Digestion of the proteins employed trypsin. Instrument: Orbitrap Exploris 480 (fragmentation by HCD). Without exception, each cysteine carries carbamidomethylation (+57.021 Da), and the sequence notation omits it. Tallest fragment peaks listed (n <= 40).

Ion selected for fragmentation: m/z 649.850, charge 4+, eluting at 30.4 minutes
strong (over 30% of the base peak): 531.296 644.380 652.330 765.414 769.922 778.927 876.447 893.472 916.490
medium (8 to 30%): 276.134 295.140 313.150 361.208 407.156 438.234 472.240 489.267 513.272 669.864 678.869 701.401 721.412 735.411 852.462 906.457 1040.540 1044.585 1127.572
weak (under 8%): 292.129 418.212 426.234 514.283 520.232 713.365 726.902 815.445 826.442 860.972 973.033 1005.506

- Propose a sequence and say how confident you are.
    KMSALLGNTKPGASLSFQLYQDVK [99%]

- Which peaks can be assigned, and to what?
  - 652.330: y_5
- 765.414: y_6
- 769.922: b_16-H2O++
- 893.472: y_7
- 778.927: b_16++
- 876.447: y_7-NH3
- 644.380: b_6
- 531.296: b_5
- 916.490: b_9
- 489.267: y_4
- 276.134: internal FQ
- 361.208: y_3
- 678.869: b_14++
- 735.411: b_15++
- 407.156: internal YQD
- 1040.540: y_8
- 438.234: y_7-H2O++
- 669.864: b_14-H2O++
- 852.462: b_17++
- 1127.572: y_9
- 472.240: y_4-NH3
- 313.150: internal PGAS
- 701.401: b_7
- 1044.585: b_10
- 292.129: internal YQ
- 726.902: b_15-NH3++
- 514.283: b_10-NH3++
- 426.234: internal PGASL
- 418.212: b_4
- 815.445: b_8
- 973.033: b_19++

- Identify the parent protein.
  Uncharacterized protein (BHS09_11780, A0AAE6FYX9), residues 50 to 73; number of other genes with the same peptide: 1.

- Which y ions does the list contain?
  y3, y4, y5, y6, y7, y8 and y9.